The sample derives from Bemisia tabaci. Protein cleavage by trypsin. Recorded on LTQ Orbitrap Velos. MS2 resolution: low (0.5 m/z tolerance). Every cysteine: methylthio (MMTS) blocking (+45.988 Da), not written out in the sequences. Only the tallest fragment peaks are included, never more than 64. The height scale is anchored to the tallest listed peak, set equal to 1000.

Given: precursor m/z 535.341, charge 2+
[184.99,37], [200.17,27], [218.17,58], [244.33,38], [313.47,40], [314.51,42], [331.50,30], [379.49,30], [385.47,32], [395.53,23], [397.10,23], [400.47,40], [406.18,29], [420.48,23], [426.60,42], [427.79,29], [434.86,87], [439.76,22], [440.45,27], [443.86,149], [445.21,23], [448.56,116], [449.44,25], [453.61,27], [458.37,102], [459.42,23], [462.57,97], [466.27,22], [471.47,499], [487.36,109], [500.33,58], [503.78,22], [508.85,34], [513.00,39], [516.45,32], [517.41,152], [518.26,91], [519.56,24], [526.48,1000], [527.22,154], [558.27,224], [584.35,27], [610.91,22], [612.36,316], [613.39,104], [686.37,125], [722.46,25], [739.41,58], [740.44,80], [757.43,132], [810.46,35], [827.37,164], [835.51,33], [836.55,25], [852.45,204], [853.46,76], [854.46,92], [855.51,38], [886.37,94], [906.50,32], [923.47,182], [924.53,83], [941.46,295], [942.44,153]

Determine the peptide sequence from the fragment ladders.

The precursor has m/z 535.341 and charge 2+, which gives a neutral mass of 1068.667 Da.

Reading the y ions from the C-terminus, with water plus a proton (19.018) as the start:
y2 218.17: +199.15 = a gap that may be A + K/Q (this step gives no order)
y 612.36: +394.19 = a gap that this step does not resolve
y 740.44: +128.08 = K/Q
y 854.46: +114.02 = N
y 941.46: +87.00 = S
Interval from the last y ion to the full peptide (MH+): 128.21 = K/Q

b series | from N-terminus | start H+ (1.007):
b 458.37: +457.36 = a gap that this step does not resolve
b 739.41: +281.04 = a gap that this step does not resolve
b 852.45: +113.04 = L/I
b 923.47: +71.02 = A
Delta (MH+ - H2O - last b): 128.19 = K/Q

The steps fix (K/Q)SN(K/Q)<281.04>LA(K/Q), where a mass stands for residues that they leave open. Read L as L or I.

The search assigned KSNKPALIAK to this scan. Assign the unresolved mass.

281.04 = PAL (calculated 281.174)
Calculated mass 1068.666 Da; observed 1068.667 Da.

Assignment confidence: firm, 99%
Assignments:
m/z 218.17: y2+
m/z 458.37: b4+
m/z 459.42: b4+ M+1
m/z 471.47: y9++
m/z 526.48: p-H2O++
m/z 612.36: y6+
m/z 613.39: y6+ M+1
m/z 739.41: b7+
m/z 740.44: y7+
m/z 835.51: b8-NH3+
m/z 852.45: b8+
m/z 853.46: b8+ M+1
m/z 854.46: y8+
m/z 855.51: y8+ M+1
m/z 906.50: b9-NH3+
m/z 923.47: b9+
m/z 924.53: b9+ M+1
m/z 941.46: y9+
m/z 942.44: y9+ M+1